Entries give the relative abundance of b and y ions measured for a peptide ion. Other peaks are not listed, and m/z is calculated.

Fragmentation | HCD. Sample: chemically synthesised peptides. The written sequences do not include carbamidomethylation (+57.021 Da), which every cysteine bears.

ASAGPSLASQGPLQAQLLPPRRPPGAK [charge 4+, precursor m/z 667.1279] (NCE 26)
147.1128	7	y1
159.0764	24	b2
230.1135	4	b3
287.1350	20	b4
313.1927	2	y6++
467.6210	3	y13+++
471.2198	9	b6
488.2960	42	y9++
510.3072	6	y14+++
544.8380	9	y10++
548.0019	2	y15+++
580.3528	74	y16+++
584.3038	30	b7
599.3600	53	y17+++
601.3800	21	y11++
642.0461	13	y18+++
655.3409	24	b8
665.4093	50	y12++
671.0568	15	y19+++
694.7359	19	y20+++
700.9279	100	y13++
742.3730	7	b9
764.9572	87	y14++
793.7922	39	y23+++
812.7993	20	y24+++
821.4992	28	y15++
836.4783	19	y25+++
870.0256	74	y16++
898.5363	97	y17++
927.4531	19	b11
962.5656	14	y18++
1006.0816	18	y19++
1041.6002	10	y20++

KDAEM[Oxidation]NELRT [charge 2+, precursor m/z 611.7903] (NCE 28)
120.0655	4	y1
244.1292	44	b2
276.1666	25	y2
315.1663	18	b3
389.2507	93	y3
417.6685	4	b7++
444.2089	22	b4
490.2293	2	y8++
518.2933	12	y4
547.7428	4	y9++
552.2611	68	b9++
591.2443	6	b5
632.3362	33	y5
779.3716	40	y6
834.3298	39	b7
908.4142	24	y7
947.4139	11	b8
979.4513	66	y8
1094.4783	100	y9

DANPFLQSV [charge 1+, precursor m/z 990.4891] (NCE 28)
118.0863	4	y1
187.0713	5	b2
301.1143	39	b3
333.1768	12	y3
398.1670	45	b4
446.2609	10	y4
545.2354	57	b5
593.3293	3	y5
658.3195	66	b6
690.3821	100	y6
786.3781	30	b7
804.4250	7	y7
873.4101	14	b8

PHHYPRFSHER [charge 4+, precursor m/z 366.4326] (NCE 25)
175.1190	12	y1
235.1190	29	b2
304.1616	19	y2
364.5175	9	y8+++
372.1779	14	b3
410.2039	90	y9+++
455.8902	100	y10+++
464.7410	65	y7++
546.2727	48	y8++
614.8021	44	y9++
675.3209	8	y5

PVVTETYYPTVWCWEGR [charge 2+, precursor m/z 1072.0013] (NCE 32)
175.1190	6	y1
197.1284	96	b2
232.1404	13	y2
296.1969	44	b3
361.1830	6	y3
397.2445	17	b4
526.2871	13	b5
547.2623	7	y4
595.7742	1	y9++
627.3348	11	b6
677.3058	1	y10++
707.2930	10	y5
790.3981	5	b7
893.3723	20	y6
953.4615	3	b8
992.4407	5	y7
1093.4884	5	y8
1190.5411	100	y9
1353.6045	40	y10
1516.6678	23	y11
1617.7155	18	y12
1746.7581	6	y13
1847.8058	10	y14
1946.8741	3	y15

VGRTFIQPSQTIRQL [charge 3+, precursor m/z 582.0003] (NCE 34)
132.1019	7	y1
157.0972	10	b2
260.1605	3	y2
281.1608	2	b5++
313.1983	5	b3
337.7029	5	b6++
379.7296	2	y6++
401.7321	6	b7++
414.2459	5	b4
416.2616	14	y3
450.2585	2	b8++
471.7720	16	y8++
493.7745	2	b9++
529.3456	18	y4
561.3143	51	b5
630.3933	46	y5
674.3984	70	b6
742.9202	3	b13++
758.4519	44	y6
802.4570	66	b7
806.9495	1	b14++
822.9626	1	y14++
845.4839	35	y7
899.5098	3	b8
942.5367	100	y8
986.5418	3	b9
1070.5953	1	y9